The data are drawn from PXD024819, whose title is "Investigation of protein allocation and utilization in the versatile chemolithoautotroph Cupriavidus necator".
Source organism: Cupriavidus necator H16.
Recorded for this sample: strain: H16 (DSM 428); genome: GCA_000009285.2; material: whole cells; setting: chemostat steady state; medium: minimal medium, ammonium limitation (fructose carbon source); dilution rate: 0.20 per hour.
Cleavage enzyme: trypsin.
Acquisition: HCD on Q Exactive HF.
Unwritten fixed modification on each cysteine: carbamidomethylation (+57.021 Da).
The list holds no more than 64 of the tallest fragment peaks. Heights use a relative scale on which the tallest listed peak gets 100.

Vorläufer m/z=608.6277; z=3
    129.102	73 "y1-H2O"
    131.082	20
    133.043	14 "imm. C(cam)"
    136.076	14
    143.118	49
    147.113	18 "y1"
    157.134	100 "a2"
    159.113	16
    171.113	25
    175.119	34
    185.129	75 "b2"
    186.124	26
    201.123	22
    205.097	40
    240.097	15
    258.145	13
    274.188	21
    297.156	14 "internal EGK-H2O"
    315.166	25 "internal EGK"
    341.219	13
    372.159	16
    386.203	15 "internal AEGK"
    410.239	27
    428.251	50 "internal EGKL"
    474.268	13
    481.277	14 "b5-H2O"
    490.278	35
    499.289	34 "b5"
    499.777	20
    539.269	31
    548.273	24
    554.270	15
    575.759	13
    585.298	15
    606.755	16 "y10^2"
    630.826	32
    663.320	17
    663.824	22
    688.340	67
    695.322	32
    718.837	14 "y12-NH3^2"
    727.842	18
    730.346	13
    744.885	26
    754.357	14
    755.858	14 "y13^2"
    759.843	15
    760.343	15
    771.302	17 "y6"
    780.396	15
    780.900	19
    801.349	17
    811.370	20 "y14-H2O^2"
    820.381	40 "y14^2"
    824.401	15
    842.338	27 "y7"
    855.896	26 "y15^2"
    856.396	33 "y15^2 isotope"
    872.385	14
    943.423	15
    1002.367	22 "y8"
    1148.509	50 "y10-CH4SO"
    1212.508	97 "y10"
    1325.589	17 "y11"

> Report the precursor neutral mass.
M = (m/z − 1.00728) × 3 = 1822.861 Da.

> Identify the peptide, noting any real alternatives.
* LAEGKLPLCAEM(ox)CSTK: firm

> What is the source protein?
4Fe-4S dicluster domain-containing protein (fdhB1, Q0K7K9), residues 144 to 159.

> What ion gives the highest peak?
The annotation at m/z 157.134 is a2, which stands for the first 2 residues (LA), charge 1+, minus CO.